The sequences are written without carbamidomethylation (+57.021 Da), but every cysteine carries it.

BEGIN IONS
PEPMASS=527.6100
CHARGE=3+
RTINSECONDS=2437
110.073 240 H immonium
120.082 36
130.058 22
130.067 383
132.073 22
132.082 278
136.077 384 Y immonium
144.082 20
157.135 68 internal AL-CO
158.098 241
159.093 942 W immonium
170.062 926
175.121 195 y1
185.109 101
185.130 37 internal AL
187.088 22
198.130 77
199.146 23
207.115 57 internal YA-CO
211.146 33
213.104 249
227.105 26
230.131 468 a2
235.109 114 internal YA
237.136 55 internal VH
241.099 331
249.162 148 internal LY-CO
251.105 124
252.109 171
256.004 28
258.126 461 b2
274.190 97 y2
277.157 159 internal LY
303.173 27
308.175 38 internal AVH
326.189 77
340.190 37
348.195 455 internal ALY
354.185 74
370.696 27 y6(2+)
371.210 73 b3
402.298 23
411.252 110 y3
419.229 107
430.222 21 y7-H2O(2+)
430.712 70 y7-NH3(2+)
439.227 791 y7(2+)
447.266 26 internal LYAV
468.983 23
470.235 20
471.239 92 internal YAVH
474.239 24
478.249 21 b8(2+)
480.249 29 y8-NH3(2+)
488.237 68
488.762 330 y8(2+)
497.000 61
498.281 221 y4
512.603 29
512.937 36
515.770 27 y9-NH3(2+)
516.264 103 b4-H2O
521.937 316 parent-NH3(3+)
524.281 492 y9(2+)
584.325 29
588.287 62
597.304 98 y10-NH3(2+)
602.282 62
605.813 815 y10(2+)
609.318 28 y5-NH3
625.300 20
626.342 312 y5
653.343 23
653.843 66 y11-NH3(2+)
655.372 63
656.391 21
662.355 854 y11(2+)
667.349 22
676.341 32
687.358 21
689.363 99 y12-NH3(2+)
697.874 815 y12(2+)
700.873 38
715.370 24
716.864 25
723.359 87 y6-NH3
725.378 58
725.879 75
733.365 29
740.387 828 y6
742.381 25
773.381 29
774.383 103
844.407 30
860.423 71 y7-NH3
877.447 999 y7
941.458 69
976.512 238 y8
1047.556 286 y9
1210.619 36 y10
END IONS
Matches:
1) WALYAVHNQSHVR 99%
Modifications: none | Formula: C72H105N23O18 | Explained intensity: 73% | Bond coverage: 12 of 12 | Protein: Sulfite oxidase, mitochondrial (SUOX, P51687) | Residues: 137-149 | Organism: Homo sapiens | Measured neutral mass: 1579.808 Da

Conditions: This one is from Homo sapiens. Fragmentation mode: HCD.